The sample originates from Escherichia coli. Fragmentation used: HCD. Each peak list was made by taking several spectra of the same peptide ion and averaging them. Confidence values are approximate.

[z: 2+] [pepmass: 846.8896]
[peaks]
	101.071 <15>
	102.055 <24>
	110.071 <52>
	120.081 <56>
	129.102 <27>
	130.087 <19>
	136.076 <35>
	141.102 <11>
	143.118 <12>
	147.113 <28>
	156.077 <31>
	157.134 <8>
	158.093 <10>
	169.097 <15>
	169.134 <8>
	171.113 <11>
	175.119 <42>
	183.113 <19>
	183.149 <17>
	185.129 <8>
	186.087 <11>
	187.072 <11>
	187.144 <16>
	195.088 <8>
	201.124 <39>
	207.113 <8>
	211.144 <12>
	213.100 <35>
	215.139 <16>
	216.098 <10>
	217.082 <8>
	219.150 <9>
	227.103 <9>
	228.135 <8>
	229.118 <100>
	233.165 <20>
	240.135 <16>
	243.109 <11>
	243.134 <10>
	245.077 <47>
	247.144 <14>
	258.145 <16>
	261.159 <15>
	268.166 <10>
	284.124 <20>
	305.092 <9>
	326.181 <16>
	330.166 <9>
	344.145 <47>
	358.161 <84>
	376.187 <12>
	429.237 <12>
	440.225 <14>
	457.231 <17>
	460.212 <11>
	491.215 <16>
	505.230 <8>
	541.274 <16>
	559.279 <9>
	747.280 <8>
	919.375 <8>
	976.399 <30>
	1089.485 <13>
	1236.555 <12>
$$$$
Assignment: IDEVFIGSC[Carbamidomethyl]MTNIGH - high
Modifications: carbamidomethylation on C9; Calculated monoisotopic mass: 1691.7647 Da; Protein match: Aconitate hydratase B (acnB, P36683); Protein positions: 702-716; Species: Escherichia coli; Order not fixed by the main ion series: I1-D2, S8-M10
What each peak is:
102.06	Imm-E
110.07	Imm-H
120.08	Imm-F
143.12	int IG-CO
156.08	y1
171.11	int IG
195.09	y2-H2O
201.12	a2
213.10	y2
216.10	int TN
217.08	int DE-CO
219.15	int VF-CO
228.14	int NI
229.12	b2
233.17	int FI-CO
240.14	int IGS-H2O
245.08	int DE
247.14	int VF
258.15	int IGS
261.16	int FI
305.09	int GSC[Carbamidomethyl]
326.18	y3
330.17	a3
344.15	int DEV
358.16	b3
376.19	int EVF
429.24	a4
440.23	y4
457.23	b4
491.22	int DEVF
541.27	y5
919.38	y8
976.40	y9
1089.49	y10
1236.56	y11